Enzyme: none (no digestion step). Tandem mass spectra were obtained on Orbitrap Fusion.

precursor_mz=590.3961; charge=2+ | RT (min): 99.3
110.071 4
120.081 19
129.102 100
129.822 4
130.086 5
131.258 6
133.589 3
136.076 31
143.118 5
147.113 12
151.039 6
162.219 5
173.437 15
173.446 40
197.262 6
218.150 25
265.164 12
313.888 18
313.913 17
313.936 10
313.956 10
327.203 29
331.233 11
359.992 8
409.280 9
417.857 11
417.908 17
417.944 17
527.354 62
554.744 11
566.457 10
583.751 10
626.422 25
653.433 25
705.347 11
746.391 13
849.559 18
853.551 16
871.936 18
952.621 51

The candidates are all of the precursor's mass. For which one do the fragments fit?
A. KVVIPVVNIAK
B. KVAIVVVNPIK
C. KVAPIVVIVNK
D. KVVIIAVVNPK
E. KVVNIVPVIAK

Option E.

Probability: 0.99
Explained peaks:
y1-H2O: 129.102
y1-NH3: 130.086
y1: 147.113
y2: 218.150
int(VNI): 327.203
y3: 331.233
int(IVPV): 409.280
y5: 527.354
y6: 626.422
b6: 653.433
b8: 849.559
y8: 853.551
y9: 952.621